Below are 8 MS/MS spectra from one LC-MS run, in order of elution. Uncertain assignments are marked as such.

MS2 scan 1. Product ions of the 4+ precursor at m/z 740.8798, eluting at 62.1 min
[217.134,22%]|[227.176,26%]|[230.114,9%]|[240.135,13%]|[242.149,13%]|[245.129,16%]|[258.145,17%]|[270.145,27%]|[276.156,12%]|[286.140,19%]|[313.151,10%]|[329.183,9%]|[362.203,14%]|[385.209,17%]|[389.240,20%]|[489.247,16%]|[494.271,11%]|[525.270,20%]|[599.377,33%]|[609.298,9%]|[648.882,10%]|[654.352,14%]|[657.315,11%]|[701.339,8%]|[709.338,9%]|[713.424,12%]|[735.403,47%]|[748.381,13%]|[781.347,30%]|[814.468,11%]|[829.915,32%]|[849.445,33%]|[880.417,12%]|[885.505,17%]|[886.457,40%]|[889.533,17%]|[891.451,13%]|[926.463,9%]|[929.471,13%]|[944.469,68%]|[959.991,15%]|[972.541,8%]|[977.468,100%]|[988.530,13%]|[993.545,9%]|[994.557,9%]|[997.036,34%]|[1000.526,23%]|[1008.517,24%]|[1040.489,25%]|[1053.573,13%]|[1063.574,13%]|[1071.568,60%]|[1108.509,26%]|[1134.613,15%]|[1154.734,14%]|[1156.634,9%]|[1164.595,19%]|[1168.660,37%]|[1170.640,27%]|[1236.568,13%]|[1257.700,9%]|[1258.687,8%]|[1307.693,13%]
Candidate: SSISEKPTNPFLYGMHVADATNPILEK picked at isotope +1 - 99%
Modifications: none
Formula: C132H207N33O42S
Peak assignments:
[217.134,22%] internal PF-CO|[227.176,26%] internal IL|[230.114,9%] ?|[240.135,13%] ?|[242.149,13%] ?|[245.129,16%] internal PF|[258.145,17%] y2-H2O|[270.145,27%] b3-H2O|[276.156,12%] y2|[286.140,19%] internal VAD|[313.151,10%] internal PTN|[329.183,9%] ?|[362.203,14%] ?|[385.209,17%] ?|[389.240,20%] y3|[489.247,16%] ?|[494.271,11%] ?|[525.270,20%] ?|[599.377,33%] y5|[609.298,9%] ?|[648.882,10%] ?|[654.352,14%] y12++|[657.315,11%] ?|[701.339,8%] ?|[709.338,9%] internal PFLYGM|[713.424,12%] y6|[735.403,47%] ?|[748.381,13%] y14++|[781.347,30%] ?|[814.468,11%] y7|[829.915,32%] y15++|[849.445,33%] ?|[880.417,12%] ?|[885.505,17%] y8|[886.457,40%] y16++|[889.533,17%] ?|[891.451,13%] y24+++|[926.463,9%] b9-H2O|[929.471,13%] ?|[944.469,68%] b9|[959.991,15%] y17++|[972.541,8%] ?|[977.468,100%] ?|[988.530,13%] ?|[993.545,9%] ?|[994.557,9%] ?|[997.036,34%] ?|[1000.526,23%] y9|[1008.517,24%] y18++|[1040.489,25%] ?|[1053.573,13%] ?|[1063.574,13%] ?|[1071.568,60%] y10|[1108.509,26%] ?|[1134.613,15%] ?|[1154.734,14%] ?|[1156.634,9%] ?|[1164.595,19%] y21++|[1168.660,37%] ?|[1170.640,27%] y11|[1236.568,13%] ?|[1257.700,9%] ?|[1258.687,8%] ?|[1307.693,13%] y12

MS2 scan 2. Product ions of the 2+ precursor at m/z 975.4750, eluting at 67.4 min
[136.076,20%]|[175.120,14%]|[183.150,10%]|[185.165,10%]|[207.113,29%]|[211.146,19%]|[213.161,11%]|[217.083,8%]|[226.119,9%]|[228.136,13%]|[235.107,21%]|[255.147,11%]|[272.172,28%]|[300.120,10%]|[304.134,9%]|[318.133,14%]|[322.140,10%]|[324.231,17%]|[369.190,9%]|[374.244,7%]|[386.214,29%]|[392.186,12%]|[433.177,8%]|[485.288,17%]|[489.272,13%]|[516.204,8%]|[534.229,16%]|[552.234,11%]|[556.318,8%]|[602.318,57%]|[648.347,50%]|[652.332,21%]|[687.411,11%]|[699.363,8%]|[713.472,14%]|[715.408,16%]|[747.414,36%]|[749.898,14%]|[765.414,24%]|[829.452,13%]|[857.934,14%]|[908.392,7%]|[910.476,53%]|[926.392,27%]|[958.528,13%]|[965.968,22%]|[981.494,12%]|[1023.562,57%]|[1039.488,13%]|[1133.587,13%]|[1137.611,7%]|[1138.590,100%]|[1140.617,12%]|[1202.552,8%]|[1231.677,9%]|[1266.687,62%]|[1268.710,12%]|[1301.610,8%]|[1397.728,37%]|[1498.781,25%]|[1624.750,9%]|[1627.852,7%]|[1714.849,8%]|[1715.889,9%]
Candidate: SFSETMKDLYVYVNPR picked at isotope +1 - 99%
Modifications: none
Formula: C88H133N21O27S
Peak assignments:
[136.076,20%] immonium Y|[175.120,14%] y1|[183.150,10%] ?|[185.165,10%] ?|[207.113,29%] a2|[211.146,19%] ?|[213.161,11%] ?|[217.083,8%] internal SE|[226.119,9%] ?|[228.136,13%] ?|[235.107,21%] b2|[255.147,11%] y2-NH3|[272.172,28%] y2|[300.120,10%] ?|[304.134,9%] b3-H2O|[318.133,14%] ?|[322.140,10%] b3|[324.231,17%] ?|[369.190,9%] y3-NH3|[374.244,7%] ?|[386.214,29%] y3|[392.186,12%] ?|[433.177,8%] b4-H2O|[485.288,17%] y4|[489.272,13%] ?|[516.204,8%] ?|[534.229,16%] b5-H2O|[552.234,11%] b5|[556.318,8%] ?|[602.318,57%] ?|[648.347,50%] y5|[652.332,21%] ?|[687.411,11%] ?|[699.363,8%] y11++|[713.472,14%] ?|[715.408,16%] ?|[747.414,36%] y6|[749.898,14%] y12++|[765.414,24%] ?|[829.452,13%] ?|[857.934,14%] y14++|[908.392,7%] b8-H2O|[910.476,53%] y7|[926.392,27%] b8|[958.528,13%] ?|[965.968,22%] precursor-H2O++|[981.494,12%] ?|[1023.562,57%] y8|[1039.488,13%] b9|[1133.587,13%] ?|[1137.611,7%] ?|[1138.590,100%] y9|[1140.617,12%] ?|[1202.552,8%] b10|[1231.677,9%] ?|[1266.687,62%] y10|[1268.710,12%] ?|[1301.610,8%] b11|[1397.728,37%] y11|[1498.781,25%] y12|[1624.750,9%] ?|[1627.852,7%] ?|[1714.849,8%] y14|[1715.889,9%] ?

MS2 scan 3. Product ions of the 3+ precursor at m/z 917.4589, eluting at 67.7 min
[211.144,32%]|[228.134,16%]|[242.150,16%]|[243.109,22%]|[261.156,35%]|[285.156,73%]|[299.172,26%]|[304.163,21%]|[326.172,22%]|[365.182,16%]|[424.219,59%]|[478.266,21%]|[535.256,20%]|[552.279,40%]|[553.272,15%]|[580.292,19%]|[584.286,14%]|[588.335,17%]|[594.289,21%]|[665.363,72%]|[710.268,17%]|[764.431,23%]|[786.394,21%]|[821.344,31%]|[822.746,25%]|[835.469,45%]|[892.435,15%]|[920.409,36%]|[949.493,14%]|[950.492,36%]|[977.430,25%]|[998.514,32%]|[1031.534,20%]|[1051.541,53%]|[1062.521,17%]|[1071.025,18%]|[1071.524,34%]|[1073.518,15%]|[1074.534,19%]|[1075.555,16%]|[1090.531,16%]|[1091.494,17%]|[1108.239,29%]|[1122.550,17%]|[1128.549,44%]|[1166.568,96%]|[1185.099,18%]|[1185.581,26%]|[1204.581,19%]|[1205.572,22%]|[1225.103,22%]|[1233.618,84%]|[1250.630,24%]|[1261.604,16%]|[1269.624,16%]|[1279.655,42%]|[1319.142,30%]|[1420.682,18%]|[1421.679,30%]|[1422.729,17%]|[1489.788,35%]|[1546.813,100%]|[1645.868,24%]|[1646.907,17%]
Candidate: IGNPLDENN(+0.98)HVGPLIDTDAVLQYNK - 65% / IGNPLDEN(+0.98)NHVGPLIDTDAVLQYNK - 30%
Peak assignments for the first candidate:
[211.144,32%] internal PL|[228.134,16%] ?|[242.150,16%] internal LQ|[243.109,22%] ?|[261.156,35%] y2|[285.156,73%] b3|[299.172,26%] ?|[304.163,21%] ?|[326.172,22%] internal PLD|[365.182,16%] b4-NH3|[424.219,59%] y3|[478.266,21%] b5-NH3|[535.256,20%] y4-NH3|[552.279,40%] y4|[553.272,15%] ?|[580.292,19%] ?|[584.286,14%] ?|[588.335,17%] ?|[594.289,21%] ?|[665.363,72%] y5|[710.268,17%] ?|[764.431,23%] y6|[786.394,21%] ?|[821.344,31%] ?|[822.746,25%] y22+++|[835.469,45%] y7|[892.435,15%] b17-NH3++|[920.409,36%] ?|[949.493,14%] y17++|[950.492,36%] y8|[977.430,25%] ?|[998.514,32%] ?|[1031.534,20%] ?|[1051.541,53%] y9|[1062.521,17%] y19-NH3++|[1071.025,18%] y19++|[1071.524,34%] y19++ isotope|[1073.518,15%] ?|[1074.534,19%] ?|[1075.555,16%] ?|[1090.531,16%] ?|[1091.494,17%] ?|[1108.239,29%] ?|[1122.550,17%] ?|[1128.549,44%] y20++|[1166.568,96%] y10|[1185.099,18%] y21++|[1185.581,26%] ?|[1204.581,19%] ?|[1205.572,22%] ?|[1225.103,22%] y22-NH3++|[1233.618,84%] y22++|[1250.630,24%] ?|[1261.604,16%] ?|[1269.624,16%] ?|[1279.655,42%] y11|[1319.142,30%] y24++|[1420.682,18%] ?|[1421.679,30%] ?|[1422.729,17%] ?|[1489.788,35%] y13|[1546.813,100%] y14|[1645.868,24%] y15|[1646.907,17%] ?

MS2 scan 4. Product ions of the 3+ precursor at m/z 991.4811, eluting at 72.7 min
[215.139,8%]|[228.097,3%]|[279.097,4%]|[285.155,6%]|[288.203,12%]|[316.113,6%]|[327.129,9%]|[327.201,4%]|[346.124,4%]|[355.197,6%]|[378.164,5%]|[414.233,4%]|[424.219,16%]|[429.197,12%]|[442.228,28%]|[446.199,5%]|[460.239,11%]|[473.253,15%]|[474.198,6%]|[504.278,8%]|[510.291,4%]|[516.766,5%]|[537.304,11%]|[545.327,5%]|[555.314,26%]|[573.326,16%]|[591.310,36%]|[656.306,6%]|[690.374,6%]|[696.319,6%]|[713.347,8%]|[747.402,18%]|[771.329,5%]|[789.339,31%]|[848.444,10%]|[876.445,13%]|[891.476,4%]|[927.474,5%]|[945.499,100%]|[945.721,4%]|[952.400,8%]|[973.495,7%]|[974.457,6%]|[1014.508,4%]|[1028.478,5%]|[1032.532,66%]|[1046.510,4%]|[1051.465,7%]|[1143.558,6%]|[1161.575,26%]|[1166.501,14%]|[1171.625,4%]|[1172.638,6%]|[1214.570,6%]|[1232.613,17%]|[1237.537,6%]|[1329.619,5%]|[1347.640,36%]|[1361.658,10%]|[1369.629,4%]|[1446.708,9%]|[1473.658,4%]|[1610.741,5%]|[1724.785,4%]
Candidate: TLSSALPNDFSLDYVDAESPTGVSSEIR picked at isotope +2 - 99%
Modifications: none
Formula: C128H200N32O49
Peak assignments:
[215.139,8%] b2|[228.097,3%] ?|[279.097,4%] internal DY|[285.155,6%] ?|[288.203,12%] y2|[316.113,6%] internal DAE|[327.129,9%] internal PND|[327.201,4%] ?|[346.124,4%] ?|[355.197,6%] internal PTGV|[378.164,5%] internal DYV|[414.233,4%] ?|[424.219,16%] ?|[429.197,12%] ?|[442.228,28%] b5-H2O|[446.199,5%] ?|[460.239,11%] b5|[473.253,15%] y9++|[474.198,6%] internal PNDF|[504.278,8%] y4|[510.291,4%] ?|[516.766,5%] y10++|[537.304,11%] ?|[545.327,5%] a6|[555.314,26%] b6-H2O|[573.326,16%] b6|[591.310,36%] y5|[656.306,6%] ?|[690.374,6%] y6|[696.319,6%] ?|[713.347,8%] ?|[747.402,18%] y7|[771.329,5%] ?|[789.339,31%] ?|[848.444,10%] y8|[876.445,13%] ?|[891.476,4%] ?|[927.474,5%] ?|[945.499,100%] y9|[945.721,4%] ?|[952.400,8%] ?|[973.495,7%] ?|[974.457,6%] ?|[1014.508,4%] ?|[1028.478,5%] ?|[1032.532,66%] y10|[1046.510,4%] b10|[1051.465,7%] ?|[1143.558,6%] y11-H2O|[1161.575,26%] y11|[1166.501,14%] ?|[1171.625,4%] ?|[1172.638,6%] ?|[1214.570,6%] ?|[1232.613,17%] y12|[1237.537,6%] ?|[1329.619,5%] y13-H2O|[1347.640,36%] y13|[1361.658,10%] b13|[1369.629,4%] y26-H2O++|[1446.708,9%] y14|[1473.658,4%] ?|[1610.741,5%] ?|[1724.785,4%] y16

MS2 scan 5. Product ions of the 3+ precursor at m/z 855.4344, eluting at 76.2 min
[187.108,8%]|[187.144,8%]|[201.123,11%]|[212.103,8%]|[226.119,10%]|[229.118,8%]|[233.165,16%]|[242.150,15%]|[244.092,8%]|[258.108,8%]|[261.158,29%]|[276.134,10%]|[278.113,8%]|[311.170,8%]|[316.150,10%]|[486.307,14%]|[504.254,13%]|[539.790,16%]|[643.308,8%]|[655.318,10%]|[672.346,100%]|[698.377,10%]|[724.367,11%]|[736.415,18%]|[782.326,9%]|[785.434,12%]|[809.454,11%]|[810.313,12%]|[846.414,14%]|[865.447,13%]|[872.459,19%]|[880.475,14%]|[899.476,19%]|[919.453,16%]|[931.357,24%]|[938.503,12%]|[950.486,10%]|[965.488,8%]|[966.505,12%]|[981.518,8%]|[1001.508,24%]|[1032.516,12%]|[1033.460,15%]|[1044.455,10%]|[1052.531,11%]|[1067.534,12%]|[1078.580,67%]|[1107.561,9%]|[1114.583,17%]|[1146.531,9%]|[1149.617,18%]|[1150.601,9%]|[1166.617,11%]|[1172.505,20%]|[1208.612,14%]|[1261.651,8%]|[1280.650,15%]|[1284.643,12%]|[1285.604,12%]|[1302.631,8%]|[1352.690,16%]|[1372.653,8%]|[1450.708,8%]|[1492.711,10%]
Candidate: GYFKVETLNYSFLESIPAGWNK picked at isotope +1 - 99%
Modifications: none
Formula: C122H175N27O34
Peak assignments:
[187.108,8%] ?|[187.144,8%] ?|[201.123,11%] ?|[212.103,8%] ?|[226.119,10%] internal PAG|[229.118,8%] ?|[233.165,16%] ?|[242.150,15%] ?|[244.092,8%] ?|[258.108,8%] ?|[261.158,29%] y2|[276.134,10%] ?|[278.113,8%] ?|[311.170,8%] ?|[316.150,10%] ?|[486.307,14%] ?|[504.254,13%] y4|[539.790,16%] ?|[643.308,8%] b11-NH3++|[655.318,10%] y6-NH3|[672.346,100%] y6|[698.377,10%] ?|[724.367,11%] b6|[736.415,18%] ?|[782.326,9%] ?|[785.434,12%] y7|[809.454,11%] ?|[810.313,12%] ?|[846.414,14%] b14++|[865.447,13%] ?|[872.459,19%] y8|[880.475,14%] ?|[899.476,19%] ?|[919.453,16%] ?|[931.357,24%] ?|[938.503,12%] b8|[950.486,10%] ?|[965.488,8%] ?|[966.505,12%] ?|[981.518,8%] ?|[1001.508,24%] y9|[1032.516,12%] ?|[1033.460,15%] ?|[1044.455,10%] ?|[1052.531,11%] b9|[1067.534,12%] ?|[1078.580,67%] ?|[1107.561,9%] ?|[1114.583,17%] y10|[1146.531,9%] ?|[1149.617,18%] ?|[1150.601,9%] ?|[1166.617,11%] ?|[1172.505,20%] ?|[1208.612,14%] ?|[1261.651,8%] y11|[1280.650,15%] ?|[1284.643,12%] b11-H2O|[1285.604,12%] b11-NH3|[1302.631,8%] b11|[1352.690,16%] ?|[1372.653,8%] ?|[1450.708,8%] ?|[1492.711,10%] ?

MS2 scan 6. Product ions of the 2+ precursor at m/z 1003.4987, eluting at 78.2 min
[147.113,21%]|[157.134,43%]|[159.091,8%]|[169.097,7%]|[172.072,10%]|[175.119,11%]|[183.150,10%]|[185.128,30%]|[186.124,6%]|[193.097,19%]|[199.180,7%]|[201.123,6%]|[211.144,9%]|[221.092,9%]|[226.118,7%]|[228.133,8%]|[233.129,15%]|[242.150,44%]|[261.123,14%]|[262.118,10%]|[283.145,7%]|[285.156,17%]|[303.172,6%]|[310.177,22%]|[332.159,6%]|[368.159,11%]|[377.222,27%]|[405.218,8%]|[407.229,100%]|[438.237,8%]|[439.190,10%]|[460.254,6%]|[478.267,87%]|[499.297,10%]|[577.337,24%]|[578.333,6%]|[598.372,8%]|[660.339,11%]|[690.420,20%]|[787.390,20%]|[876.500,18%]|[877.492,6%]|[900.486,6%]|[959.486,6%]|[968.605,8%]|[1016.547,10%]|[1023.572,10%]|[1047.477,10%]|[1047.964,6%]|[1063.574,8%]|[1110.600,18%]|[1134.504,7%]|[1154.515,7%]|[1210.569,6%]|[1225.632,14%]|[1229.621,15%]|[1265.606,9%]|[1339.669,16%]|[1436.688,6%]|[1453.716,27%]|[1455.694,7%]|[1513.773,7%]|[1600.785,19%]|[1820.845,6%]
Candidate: AIGYFNNDSFWLVAPYK picked at isotope +1 - 99%
Modifications: none
Formula: C98H133N21O25
Peak assignments:
[147.113,21%] y1|[157.134,43%] a2|[159.091,8%] immonium W|[169.097,7%] internal AP|[172.072,10%] ?|[175.119,11%] ?|[183.150,10%] ?|[185.128,30%] b2|[186.124,6%] ?|[193.097,19%] internal GY-CO|[199.180,7%] ?|[201.123,6%] ?|[211.144,9%] ?|[221.092,9%] internal GY|[226.118,7%] ?|[228.133,8%] ?|[233.129,15%] internal PY-CO|[242.150,44%] b3|[261.123,14%] internal PY|[262.118,10%] internal FN|[283.145,7%] ?|[285.156,17%] ?|[303.172,6%] ?|[310.177,22%] y2|[332.159,6%] internal APY|[368.159,11%] internal GYF|[377.222,27%] a4|[405.218,8%] b4|[407.229,100%] y3|[438.237,8%] ?|[439.190,10%] ?|[460.254,6%] y4-H2O|[478.267,87%] y4|[499.297,10%] ?|[577.337,24%] y5|[578.333,6%] ?|[598.372,8%] ?|[660.339,11%] ?|[690.420,20%] y6|[787.390,20%] ?|[876.500,18%] y7|[877.492,6%] ?|[900.486,6%] ?|[959.486,6%] ?|[968.605,8%] ?|[1016.547,10%] ?|[1023.572,10%] y8|[1047.477,10%] ?|[1047.964,6%] ?|[1063.574,8%] ?|[1110.600,18%] y9|[1134.504,7%] ?|[1154.515,7%] ?|[1210.569,6%] ?|[1225.632,14%] y10|[1229.621,15%] ?|[1265.606,9%] ?|[1339.669,16%] y11|[1436.688,6%] y12-NH3|[1453.716,27%] y12|[1455.694,7%] ?|[1513.773,7%] ?|[1600.785,19%] y13|[1820.845,6%] ?

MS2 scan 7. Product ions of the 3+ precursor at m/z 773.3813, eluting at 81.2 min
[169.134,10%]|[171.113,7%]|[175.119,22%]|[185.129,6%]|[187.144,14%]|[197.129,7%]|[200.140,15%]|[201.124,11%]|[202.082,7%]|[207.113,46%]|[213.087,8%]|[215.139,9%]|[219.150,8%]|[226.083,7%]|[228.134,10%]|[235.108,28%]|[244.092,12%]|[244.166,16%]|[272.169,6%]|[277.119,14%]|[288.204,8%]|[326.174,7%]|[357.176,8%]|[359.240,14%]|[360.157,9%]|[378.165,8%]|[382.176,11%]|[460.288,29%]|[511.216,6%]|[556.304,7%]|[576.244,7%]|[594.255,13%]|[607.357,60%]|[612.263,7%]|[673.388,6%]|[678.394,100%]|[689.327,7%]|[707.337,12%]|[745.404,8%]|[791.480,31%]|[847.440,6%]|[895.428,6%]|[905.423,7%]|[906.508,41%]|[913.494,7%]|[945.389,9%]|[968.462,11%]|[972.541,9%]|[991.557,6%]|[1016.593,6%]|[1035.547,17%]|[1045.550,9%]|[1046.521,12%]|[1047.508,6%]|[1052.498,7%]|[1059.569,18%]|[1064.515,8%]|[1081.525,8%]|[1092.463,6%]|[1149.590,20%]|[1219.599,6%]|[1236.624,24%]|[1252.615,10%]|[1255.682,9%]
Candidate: SFFETIENLSNEDIAFTAIR picked at isotope +1 - 95%
Modifications: none
Formula: C104H157N25O35
Peak assignments:
[169.134,10%] ?|[171.113,7%] ?|[175.119,22%] y1|[185.129,6%] internal IA|[187.144,14%] internal TI-CO|[197.129,7%] internal TI-H2O|[200.140,15%] internal NL-CO|[201.124,11%] internal LS|[202.082,7%] internal SN|[207.113,46%] a2|[213.087,8%] ?|[215.139,9%] internal TI|[219.150,8%] ?|[226.083,7%] internal EN-H2O|[228.134,10%] internal NL|[235.108,28%] b2|[244.092,12%] internal EN|[244.166,16%] ?|[272.169,6%] ?|[277.119,14%] internal FE|[288.204,8%] y2|[326.174,7%] ?|[357.176,8%] internal IEN|[359.240,14%] y3|[360.157,9%] internal FET-H2O|[378.165,8%] internal FET|[382.176,11%] b3|[460.288,29%] y4|[511.216,6%] b4|[556.304,7%] ?|[576.244,7%] ?|[594.255,13%] b5-H2O|[607.357,60%] y5|[612.263,7%] b5|[673.388,6%] ?|[678.394,100%] y6|[689.327,7%] ?|[707.337,12%] b6-H2O|[745.404,8%] ?|[791.480,31%] y7|[847.440,6%] ?|[895.428,6%] ?|[905.423,7%] ?|[906.508,41%] y8|[913.494,7%] ?|[945.389,9%] ?|[968.462,11%] ?|[972.541,9%] ?|[991.557,6%] ?|[1016.593,6%] ?|[1035.547,17%] y9|[1045.550,9%] ?|[1046.521,12%] ?|[1047.508,6%] ?|[1052.498,7%] ?|[1059.569,18%] ?|[1064.515,8%] ?|[1081.525,8%] b9|[1092.463,6%] ?|[1149.590,20%] y10|[1219.599,6%] y11-NH3|[1236.624,24%] y11|[1252.615,10%] ?|[1255.682,9%] ?

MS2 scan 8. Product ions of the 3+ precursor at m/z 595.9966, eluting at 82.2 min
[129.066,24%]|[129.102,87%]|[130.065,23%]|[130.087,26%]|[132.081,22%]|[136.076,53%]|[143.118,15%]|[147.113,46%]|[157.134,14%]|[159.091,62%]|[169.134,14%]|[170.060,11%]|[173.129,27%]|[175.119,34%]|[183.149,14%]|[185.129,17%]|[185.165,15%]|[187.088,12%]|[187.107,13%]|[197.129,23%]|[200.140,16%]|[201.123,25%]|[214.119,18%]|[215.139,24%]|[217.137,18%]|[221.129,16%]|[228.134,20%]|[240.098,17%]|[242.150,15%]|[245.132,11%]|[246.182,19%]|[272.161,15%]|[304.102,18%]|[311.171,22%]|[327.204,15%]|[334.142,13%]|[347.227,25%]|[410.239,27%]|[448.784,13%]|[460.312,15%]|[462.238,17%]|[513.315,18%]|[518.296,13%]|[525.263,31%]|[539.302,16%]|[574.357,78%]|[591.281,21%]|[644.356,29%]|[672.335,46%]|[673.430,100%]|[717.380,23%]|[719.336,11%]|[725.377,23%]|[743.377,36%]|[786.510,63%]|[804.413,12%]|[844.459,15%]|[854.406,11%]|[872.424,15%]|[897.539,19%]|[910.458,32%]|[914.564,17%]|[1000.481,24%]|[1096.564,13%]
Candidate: AD(-18.01)LKDFAEQLVNLTVK - 55% / ADLKD(-18.01)FAEQLVNLTVK - 30%
Peak assignments for the first candidate:
[129.066,24%] ?|[129.102,87%] y1-H2O|[130.065,23%] ?|[130.087,26%] y1-NH3|[132.081,22%] ?|[136.076,53%] ?|[143.118,15%] ?|[147.113,46%] y1|[157.134,14%] ?|[159.091,62%] ?|[169.134,14%] ?|[170.060,11%] ?|[173.129,27%] ?|[175.119,34%] ?|[183.149,14%] ?|[185.129,17%] ?|[185.165,15%] ?|[187.088,12%] ?|[187.107,13%] ?|[197.129,23%] ?|[200.140,16%] ?|[201.123,25%] ?|[214.119,18%] ?|[215.139,24%] ?|[217.137,18%] ?|[221.129,16%] ?|[228.134,20%] ?|[240.098,17%] ?|[242.150,15%] ?|[245.132,11%] ?|[246.182,19%] y2|[272.161,15%] ?|[304.102,18%] ?|[311.171,22%] ?|[327.204,15%] internal LVN|[334.142,13%] internal DFA|[347.227,25%] y3|[410.239,27%] b4|[448.784,13%] y8-H2O++|[460.312,15%] y4|[462.238,17%] internal KDFA|[513.315,18%] ?|[518.296,13%] ?|[525.263,31%] b5|[539.302,16%] ?|[574.357,78%] y5|[591.281,21%] ?|[644.356,29%] ?|[672.335,46%] b6|[673.430,100%] y6|[717.380,23%] ?|[719.336,11%] ?|[725.377,23%] ?|[743.377,36%] b7|[786.510,63%] y7|[804.413,12%] ?|[844.459,15%] ?|[854.406,11%] b8-H2O|[872.424,15%] b8|[897.539,19%] y8-NH3|[910.458,32%] ?|[914.564,17%] y8|[1000.481,24%] b9|[1096.564,13%] ?

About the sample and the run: The sample derives from Maribacter sp. MAR_2009_72. The study asks how particle-associated Maribacter strains degrade laminarin without a canonical polysaccharide utilization locus. Maribacter sp. MAR_2009_72 was grown on limiting casamino acids alone or with added laminarin, glucose or galactose, in triplicate cultures, and whole-cell proteomes were compared. The proteins underwent trypsin digestion. The fragmentation method was HCD, and the measurements were made on Q Exactive HF.